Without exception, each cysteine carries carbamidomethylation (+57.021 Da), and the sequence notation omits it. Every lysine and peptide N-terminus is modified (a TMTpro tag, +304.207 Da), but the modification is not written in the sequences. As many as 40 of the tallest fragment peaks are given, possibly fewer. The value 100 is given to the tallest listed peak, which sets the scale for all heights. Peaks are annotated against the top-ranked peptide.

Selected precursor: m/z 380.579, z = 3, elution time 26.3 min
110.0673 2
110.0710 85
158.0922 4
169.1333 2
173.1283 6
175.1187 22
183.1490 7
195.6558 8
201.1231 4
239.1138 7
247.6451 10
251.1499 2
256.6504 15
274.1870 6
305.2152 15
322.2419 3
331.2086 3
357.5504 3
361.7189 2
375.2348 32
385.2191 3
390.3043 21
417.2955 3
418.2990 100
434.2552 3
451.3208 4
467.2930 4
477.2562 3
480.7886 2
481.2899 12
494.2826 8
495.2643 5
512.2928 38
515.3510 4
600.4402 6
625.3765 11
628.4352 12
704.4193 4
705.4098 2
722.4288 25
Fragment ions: {"y1": 175.1187, "y2": 274.1870, "y3": 375.2348, "y4": 512.2928, "y4(2+)": 256.6504, "y5": 625.3765, "y6": 722.4288, "y6(2+)": 361.7189, "b1": 418.2990, "b2": 515.3510, "b3": 628.4352, "y1-NH3": 158.0922, "y4-H2O": 494.2826, "y4-NH3": 495.2643, "y4-H2O(2+)": 247.6451, "y6-H2O": 704.4193, "y6-NH3": 705.4098, "a1": 390.3043, "a3": 600.4402, "internal-TV-CO": 173.1283, "internal-TV": 201.1231, "internal-HT": 239.1138, "internal-LH": 251.1499, "immonium H": 110.0710, "intact tag": 305.2152}
Peptide call: IPLHTVR - high, 99%
Mods: only the fixed ones
Monoisotopic mass: 1138.7147 Da
Matched intensity: 88%
Backbone bonds with an ion: 6 of 6
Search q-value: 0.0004
Precursor neutral mass: 1138.715 Da

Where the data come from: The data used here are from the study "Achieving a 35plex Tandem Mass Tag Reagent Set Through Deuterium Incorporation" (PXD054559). The sample was prepared from Homo sapiens. Sample conditions: material: cells. Enzyme used for proteolysis: trypsin. The peptide ions were fragmented by HCD.